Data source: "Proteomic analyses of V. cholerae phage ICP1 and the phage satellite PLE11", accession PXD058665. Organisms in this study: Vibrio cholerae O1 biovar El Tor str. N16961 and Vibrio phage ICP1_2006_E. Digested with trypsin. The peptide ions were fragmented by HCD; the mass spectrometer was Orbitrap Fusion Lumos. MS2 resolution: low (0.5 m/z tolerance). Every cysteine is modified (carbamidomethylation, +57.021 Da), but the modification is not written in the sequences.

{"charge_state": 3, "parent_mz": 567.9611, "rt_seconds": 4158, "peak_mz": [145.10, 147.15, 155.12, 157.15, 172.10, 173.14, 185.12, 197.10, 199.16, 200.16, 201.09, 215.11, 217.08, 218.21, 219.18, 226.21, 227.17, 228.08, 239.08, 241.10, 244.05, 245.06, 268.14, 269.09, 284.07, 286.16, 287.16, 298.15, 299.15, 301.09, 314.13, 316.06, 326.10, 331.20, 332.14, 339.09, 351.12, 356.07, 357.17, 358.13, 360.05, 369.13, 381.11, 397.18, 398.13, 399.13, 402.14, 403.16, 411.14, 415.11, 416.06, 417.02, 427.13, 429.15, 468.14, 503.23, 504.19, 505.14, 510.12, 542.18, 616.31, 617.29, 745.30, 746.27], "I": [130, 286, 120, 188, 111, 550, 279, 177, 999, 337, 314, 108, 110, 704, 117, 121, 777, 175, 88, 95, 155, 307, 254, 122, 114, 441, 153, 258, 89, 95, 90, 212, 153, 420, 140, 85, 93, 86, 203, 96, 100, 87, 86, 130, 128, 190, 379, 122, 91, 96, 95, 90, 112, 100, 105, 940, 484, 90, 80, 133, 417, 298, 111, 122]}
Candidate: ILAEDEDGNEITALAK
Match confidence: 99%
Other contenders: none close
Calculated mass: 1700.8469 Da; Cleavages seen: 11 of 15; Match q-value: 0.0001; Neutral mass: 1700.861 Da; Residues the ladder does not order: E6-N9
Fragment ions: 147.15 [y1], 199.16 [a2], 218.21 [y2], 227.17 [b2], 298.15 [b3], 331.20 [y3], 402.14 [y4], 403.16 [y4 13C], 427.13 [b4], 503.23 [y5], 542.18 [b5], 616.31 [y6], 745.30 [y7]